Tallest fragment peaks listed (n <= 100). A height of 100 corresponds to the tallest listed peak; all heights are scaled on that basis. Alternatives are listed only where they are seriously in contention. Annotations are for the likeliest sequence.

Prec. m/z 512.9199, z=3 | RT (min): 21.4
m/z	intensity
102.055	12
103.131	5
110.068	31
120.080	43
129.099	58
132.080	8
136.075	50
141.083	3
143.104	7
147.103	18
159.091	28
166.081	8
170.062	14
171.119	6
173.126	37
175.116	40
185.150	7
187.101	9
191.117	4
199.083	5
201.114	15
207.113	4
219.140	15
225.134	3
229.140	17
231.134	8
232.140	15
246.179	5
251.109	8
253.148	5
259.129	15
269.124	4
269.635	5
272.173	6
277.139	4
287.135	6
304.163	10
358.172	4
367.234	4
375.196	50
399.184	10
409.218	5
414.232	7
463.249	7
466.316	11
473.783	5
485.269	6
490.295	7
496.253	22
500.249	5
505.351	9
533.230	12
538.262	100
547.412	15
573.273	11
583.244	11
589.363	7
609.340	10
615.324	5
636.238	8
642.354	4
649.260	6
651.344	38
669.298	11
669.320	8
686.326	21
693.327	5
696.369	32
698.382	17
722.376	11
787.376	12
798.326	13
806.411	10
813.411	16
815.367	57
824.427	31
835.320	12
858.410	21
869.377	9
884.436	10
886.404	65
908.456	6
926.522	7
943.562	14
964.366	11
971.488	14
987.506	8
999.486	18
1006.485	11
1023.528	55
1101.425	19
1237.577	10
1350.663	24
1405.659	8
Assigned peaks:
175.12,y(1) +R
304.16,y(2) +E
375.20,y(3) +A
538.26,y(4) +Y
269.64,y(4)²⁺
651.34,y(5) +L
722.38,y(6) +A
1237.58,y(10)
1350.66,y(11) +I
686.33,b(5)
815.37,b(6) +E
886.40,b(7) +A
999.49,b(8) +L
500.25,b(8)²⁺
287.14,y(2)-NH3
358.17,y(3)-NH3
669.30,b(5)-NH3
399.18,b(6)-H2O²⁺
869.38,b(7)-NH3
573.27,b(9)-NH3²⁺
272.17,a(2)
787.38,a(6)
858.41,a(7)
971.49,a(8)
102.06,imm(E)
136.08,imm(Y)
159.09,imm(W)
Matches:
#1 WIRDDEALYAER (confident)
Modifications: none
Theoretical neutral mass: 1535.7369 Da
Mass error: +0.7 ppm
Cleavages seen: 9 of 11
Observed mass: 1535.738 Da
Order not fixed by the main ion series: R3-D5

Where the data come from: Protease for the digest: trypsin.